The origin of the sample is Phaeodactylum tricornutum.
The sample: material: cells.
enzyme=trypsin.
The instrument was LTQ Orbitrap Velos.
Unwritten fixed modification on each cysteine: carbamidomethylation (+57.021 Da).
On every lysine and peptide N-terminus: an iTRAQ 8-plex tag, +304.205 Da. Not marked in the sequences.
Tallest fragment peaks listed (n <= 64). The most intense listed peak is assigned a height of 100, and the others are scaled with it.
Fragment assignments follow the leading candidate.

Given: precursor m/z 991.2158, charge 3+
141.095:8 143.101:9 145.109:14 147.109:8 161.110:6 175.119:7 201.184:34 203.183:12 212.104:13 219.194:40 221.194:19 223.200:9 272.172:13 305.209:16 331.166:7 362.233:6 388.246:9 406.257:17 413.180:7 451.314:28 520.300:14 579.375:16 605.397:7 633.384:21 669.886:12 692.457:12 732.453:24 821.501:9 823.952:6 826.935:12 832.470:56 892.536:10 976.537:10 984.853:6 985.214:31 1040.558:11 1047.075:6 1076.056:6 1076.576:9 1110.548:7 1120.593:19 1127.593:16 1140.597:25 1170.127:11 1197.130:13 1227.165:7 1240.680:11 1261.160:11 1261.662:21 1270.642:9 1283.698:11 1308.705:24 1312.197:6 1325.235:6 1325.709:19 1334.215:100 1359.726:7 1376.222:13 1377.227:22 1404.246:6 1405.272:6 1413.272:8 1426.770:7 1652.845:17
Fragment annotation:
b12++	832.470
p-H2O+++	985.214
y1+	451.314
b17++	1140.597
b4+	732.453
y8+	1308.705
b3+	633.384
b19++ M+1	1261.662
y16++	1120.593
b1+	406.257
cleaved tag	305.209
y2+	579.375
b2+	520.300
b18++	1197.130
b9++	669.886
y3+	692.457
b19++	1261.160
y19++	1283.698
y17++	1170.127
b15++	1040.558
y5+	892.536
y4+	821.501
a3+	605.397
b12-NH3++	823.952
Possible identities:
1) TNLVFTTTRPLDWTEAEIQK (very strong, 99%)
PTMs: only the fixed ones
Formula: C120[13C]14H215N33[15N]2O40
Intensity explained: 44%
Backbone bonds with an ion: 11 of 19
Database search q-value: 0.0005
Source protein: Heat shock protein Hsp70 (HSP70F, B7GE61)
Protein positions: 583-602
Measured neutral mass: 2970.626 Da